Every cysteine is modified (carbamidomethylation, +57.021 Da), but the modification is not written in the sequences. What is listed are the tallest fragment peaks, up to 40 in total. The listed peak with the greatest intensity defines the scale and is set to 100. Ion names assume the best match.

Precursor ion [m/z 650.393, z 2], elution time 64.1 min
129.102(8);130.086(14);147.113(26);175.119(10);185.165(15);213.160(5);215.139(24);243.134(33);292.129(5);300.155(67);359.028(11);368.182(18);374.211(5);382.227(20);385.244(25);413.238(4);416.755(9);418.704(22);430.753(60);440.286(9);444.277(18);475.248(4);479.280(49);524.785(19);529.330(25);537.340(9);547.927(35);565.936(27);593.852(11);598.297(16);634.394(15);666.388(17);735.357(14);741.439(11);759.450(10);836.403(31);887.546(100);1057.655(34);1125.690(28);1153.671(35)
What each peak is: {"147.113": "y1+ +K", "440.286": "y4+ +PPV", "537.340": "y5+ +P", "634.394": "y6+ +P", "887.546": "y8+ +PR", "444.277": "y8++", "1057.655": "y10+ +GL", "529.330": "y10++", "593.852": "y11++ +E", "243.134": "b2+ +LE", "300.155": "b3+ +G", "413.238": "b4+ +L", "666.388": "b6+ +PR", "382.227": "b7++ +P", "430.753": "b8++ +P", "479.280": "b9++ +P", "1153.671": "b11+ +PV", "129.102": "y1-H2O+", "130.086": "y1-NH3+", "215.139": "a2+", "385.244": "a4+"}
Shortlist:
- LEGLPRPPPPVK (near certain, 99%)
Chemical formula: C61H102N16O15
Matched intensity: 67%
Backbone bonds with an ion: 9 of 11
Protein match: Xaa-Arg dipeptidase (PM20D2, Q8IYS1)
Position in protein: 144-155
Taxon: Homo sapiens
Residues whose order the peaks leave open: P5-R6, P10-V11

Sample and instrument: This one is from Homo sapiens. Peptides were fragmented with HCD.